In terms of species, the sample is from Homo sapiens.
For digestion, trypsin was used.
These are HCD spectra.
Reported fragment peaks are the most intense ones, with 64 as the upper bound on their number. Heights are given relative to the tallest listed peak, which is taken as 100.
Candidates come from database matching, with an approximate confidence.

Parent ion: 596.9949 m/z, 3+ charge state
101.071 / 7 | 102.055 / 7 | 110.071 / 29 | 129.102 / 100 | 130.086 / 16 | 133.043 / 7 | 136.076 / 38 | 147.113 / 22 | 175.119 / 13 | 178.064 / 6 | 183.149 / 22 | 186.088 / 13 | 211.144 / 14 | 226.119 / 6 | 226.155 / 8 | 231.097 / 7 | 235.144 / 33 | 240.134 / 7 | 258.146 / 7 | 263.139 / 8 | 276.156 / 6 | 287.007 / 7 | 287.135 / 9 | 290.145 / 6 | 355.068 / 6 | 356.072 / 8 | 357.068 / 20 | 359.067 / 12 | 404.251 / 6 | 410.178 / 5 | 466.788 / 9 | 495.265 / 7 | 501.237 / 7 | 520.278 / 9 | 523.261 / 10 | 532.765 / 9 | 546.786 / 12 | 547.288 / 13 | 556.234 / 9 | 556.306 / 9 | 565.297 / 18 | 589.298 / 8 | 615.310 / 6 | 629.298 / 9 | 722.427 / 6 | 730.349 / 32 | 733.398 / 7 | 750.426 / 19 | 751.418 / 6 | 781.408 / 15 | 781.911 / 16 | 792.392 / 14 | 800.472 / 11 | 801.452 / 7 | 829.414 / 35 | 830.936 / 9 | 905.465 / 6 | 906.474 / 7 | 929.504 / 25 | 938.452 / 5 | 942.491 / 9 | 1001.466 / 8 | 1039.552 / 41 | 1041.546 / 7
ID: KVLNTGHPLVTSEHTR
Probability correct: 99%
Runners-up: none close
Molecular formula: C77H129N25O24 | Precursor error: -0.8 ppm | Bond coverage: 8 of 15 | Protein: Centrosome-associated protein ALMS1 (ALMS1, Q8TCU4) | Species: Homo sapiens | Precursor neutral mass: 1787.963 Da | Order not shown by the fragments: L3-H7, S12-T15
Fragment ions: immonium E (102.055), immonium H (110.071), y1 (175.119), b2-17 (211.144), int(NTGH) (410.178), y9^2+ (520.278), y5 (629.298), a7 (722.427), y6 (730.349), b7-17 (733.398), b7 (750.426), y14^2+ (781.408), y14^2+ isotope (781.911), y7 (829.414), y15^2+ (830.936), y8 (942.491), y9 (1039.552)